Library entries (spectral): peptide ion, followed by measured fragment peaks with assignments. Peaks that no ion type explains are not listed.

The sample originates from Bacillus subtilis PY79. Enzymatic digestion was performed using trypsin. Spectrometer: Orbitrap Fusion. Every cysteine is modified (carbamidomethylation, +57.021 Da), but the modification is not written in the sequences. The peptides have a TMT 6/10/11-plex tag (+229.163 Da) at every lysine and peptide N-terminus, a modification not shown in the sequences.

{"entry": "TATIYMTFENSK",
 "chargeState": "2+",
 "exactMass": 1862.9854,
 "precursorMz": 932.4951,
 "productMz": [1248.6166,1085.5536,1011.5403,993.5323,954.5118,910.4930,853.4634,779.4522,751.4575,706.3949,616.3882,598.3776,588.3932,577.3522,503.3039,485.2930,475.3088,463.3088,402.2558,384.2451,376.2763,374.2607,331.2184,303.2234,230.1704,136.0753,120.0808],
 "height": [117,94,90,53,170,178,153,375,79,122,426,113,162,202,763,153,135,177,360,32,253,103,376,157,999,53,53],
 "ann": ["y(8)","y(7)","b(7)","b(7)-18","y(6)","b(6)","y(5)","b(5)","a(5)","y(4)","b(4)","b(4)-18","a(4)","y(3)","b(3)","b(3)-18","a(3)","y(2)","b(2)","b(2)-18","y(1)","a(2)","b(1)","a(1)","tag ion","imm(Y)","imm(F)"]}
Chance of being right: 0.90

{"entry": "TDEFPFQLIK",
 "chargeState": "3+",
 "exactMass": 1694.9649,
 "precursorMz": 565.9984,
 "productMz": [1094.5359,1066.5391,966.4788,938.4831,877.5742,819.4124,730.5044,722.3577,713.4794,712.4932,694.3629,602.4459,575.2891,547.2944,489.3614,446.2462,376.2768,373.1882,331.2188,276.1355,245.1292,230.1708,217.1342,120.0811,101.0712],
 "height": [46,21,135,76,37,58,101,999,118,42,286,314,640,95,485,200,702,73,29,26,73,421,118,270,42],
 "ann": ["b(7)","a(7)","b(6)","a(6)","y(5)","b(5)","y(4)","b(4)","y(4)-17","y(4)-18","a(4)","y(3)","b(3)","a(3)","y(2)","b(2)","y(1)","internal PFQ","b(1)","internal FQ","internal FP","tag ion","internal FP-28","imm(F)","imm(Q)"]}
Chance of being right: 0.99

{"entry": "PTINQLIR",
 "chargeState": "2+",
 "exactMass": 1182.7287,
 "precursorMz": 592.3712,
 "productMz": [1183.7377,896.5421,879.5136,868.5471,857.5205,783.4584,755.4675,655.3992,643.3903,626.3641,541.3564,529.3481,513.3610,428.2720,271.1778,230.1707,175.1193,158.0928],
 "height": [999,149,22,38,72,331,65,137,35,25,101,19,23,88,30,418,167,27],
 "ann": ["precursor","b(6)","b(6)-17","a(6)","y(7)","b(5)","a(5)","b(4)","y(5)","y(5)-17","b(3)","y(4)","a(3)","b(2)","y(2)-17","tag ion","y(1)","y(1)-17"]}
Chance of being right: 0.99

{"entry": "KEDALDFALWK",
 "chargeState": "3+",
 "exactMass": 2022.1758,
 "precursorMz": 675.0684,
 "productMz": [1461.8339,1348.7524,1320.7571,1277.7167,1249.7179,1192.6940,1130.6477,1015.6212,1008.5735,987.6269,902.5370,893.5472,874.5391,831.5007,746.4790,716.4747,688.4774,587.4305,562.3571,545.3314,376.2769,230.1708,159.0921,120.0811],
 "height": [48,48,56,277,81,38,999,91,51,74,144,93,30,531,87,40,24,29,267,29,336,315,81,111],
 "ann": ["b(9)","b(8)","a(8)","b(7)","a(7)","y(8)","b(6)","b(5)","y(6)","a(5)","b(4)","y(5)","a(4)","b(3)","y(4)","b(2)","a(2)","b(1)","y(2)","y(2)-17","y(1)","tag ion","imm(W)","imm(F)"]}
Chance of being right: 0.99

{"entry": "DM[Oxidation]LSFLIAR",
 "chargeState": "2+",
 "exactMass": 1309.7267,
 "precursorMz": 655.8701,
 "productMz": [1001.5872,952.5033,902.5468,888.5040,839.4183,819.5099,811.4224,775.4205,706.4262,692.3503,674.3382,628.3519,619.3940,541.3200,492.2343,472.3251,428.2352,345.1980,342.2145,317.2030,246.1566,230.1707,229.1300,175.1193,158.0927,120.0810],
 "height": [234,182,986,896,228,320,52,999,233,129,64,415,223,161,59,62,108,392,94,501,92,242,180,600,129,172],
 "ann": ["b(7)-64","b(6)","y(8)-64","b(6)-64","b(5)","y(7)","a(5)","b(5)-64","y(6)","b(4)","b(4)-18","b(4)-64","y(5)","b(3)-64","b(2)","y(4)","b(2)-64","b(1)","y(3)-17","a(1)","y(2)","tag ion","y(2)-17","y(1)","y(1)-17","imm(F)"]}
Chance of being right: 0.95